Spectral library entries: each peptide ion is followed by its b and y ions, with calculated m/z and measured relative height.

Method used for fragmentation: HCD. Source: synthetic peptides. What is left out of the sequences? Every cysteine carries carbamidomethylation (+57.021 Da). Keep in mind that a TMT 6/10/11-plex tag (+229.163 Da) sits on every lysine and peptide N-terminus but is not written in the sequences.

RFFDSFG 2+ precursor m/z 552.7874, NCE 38
223.108 = 15 (y2)
310.140 = 1 (y3)
386.271 = 4 (b1)
398.221 = 100 (b4²⁺)
441.737 = 19 (b5²⁺)
515.271 = 4 (b6²⁺)
680.408 = 2 (b3)
795.435 = 10 (b4)
882.467 = 5 (b5)

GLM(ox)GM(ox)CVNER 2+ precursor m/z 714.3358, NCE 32
175.119 = 100 (y1)
287.192 = 29 (b1)
304.162 = 8 (y2)
400.276 = 51 (b2)
418.204 = 11 (y3)
517.273 = 10 (y4)
547.311 = 18 (b3)
604.333 = 10 (b4)
677.304 = 17 (y5)
751.368 = 15 (b5)
881.360 = 16 (y7)
911.399 = 12 (b6)
1010.467 = 15 (b7)
1028.396 = 11 (y8)
1124.510 = 10 (b8)
1253.553 = 12 (b9)

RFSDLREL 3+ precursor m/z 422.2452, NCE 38
132.102 = 8 (y1)
193.639 = 13 (b1²⁺)
310.690 = 6 (b3²⁺)
368.203 = 100 (b4²⁺)
386.271 = 2 (b1)
417.246 = 44 (y3)
424.745 = 10 (b5²⁺)
530.330 = 45 (y4)
645.357 = 12 (y5)
732.389 = 7 (y6)
735.399 = 5 (b4)
848.483 = 3 (b5)
879.457 = 5 (y7)

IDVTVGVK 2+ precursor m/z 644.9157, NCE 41
343.254 = 22 (b1)
376.276 = 44 (y1)
458.281 = 100 (b2)
475.344 = 11 (y2)
532.366 = 48 (y3)
557.350 = 25 (b3)
631.434 = 21 (y4)
658.397 = 35 (b4)
732.482 = 19 (y5)
757.466 = 13 (b5)
814.487 = 25 (b6)
831.550 = 16 (y6)
913.556 = 7 (b7)
946.577 = 12 (y7)

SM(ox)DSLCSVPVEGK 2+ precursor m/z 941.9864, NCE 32
317.202 = 8 (b1)
376.276 = 9 (y1)
433.297 = 33 (y2)
464.238 = 2 (b2)
562.340 = 16 (y3)
579.265 = 14 (b3)
661.408 = 2 (y4)
666.297 = 3 (b4)
758.461 = 100 (y5)
779.381 = 4 (b5)
857.529 = 9 (y6)
939.411 = 4 (b6)
944.561 = 7 (y7)
1026.443 = 9 (b7)
1104.592 = 10 (y8)
1125.512 = 13 (b8)
1217.676 = 4 (y9)
1304.708 = 13 (y10)
1321.633 = 2 (b10)
1419.735 = 2 (y11)
1450.676 = 1 (b11)

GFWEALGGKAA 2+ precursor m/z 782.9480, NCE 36
287.192 = 54 (b1)
434.260 = 83 (b2)
518.350 = 18 (y3)
575.371 = 32 (y4)
620.339 = 41 (b3)
632.393 = 100 (y5)
702.906 = 71 (b9²⁺)
738.424 = 34 (b10²⁺)
745.477 = 53 (y6)
749.382 = 96 (b4)
816.514 = 60 (y7)
820.419 = 73 (b5)
933.503 = 37 (b6)
945.557 = 29 (y8)
990.525 = 15 (b7)
1047.546 = 9 (b8)
1131.636 = 20 (y9)
1278.704 = 7 (y10)

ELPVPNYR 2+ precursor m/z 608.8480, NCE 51
175.119 = 38 (y1)
338.182 = 10 (y2)
359.213 = 100 (b1)
452.225 = 2 (y3)
472.297 = 71 (b2)
549.278 = 16 (y4)
569.350 = 20 (b3)
648.346 = 2 (y5)
668.418 = 8 (b4)
745.399 = 6 (y6)
858.483 = 2 (y7)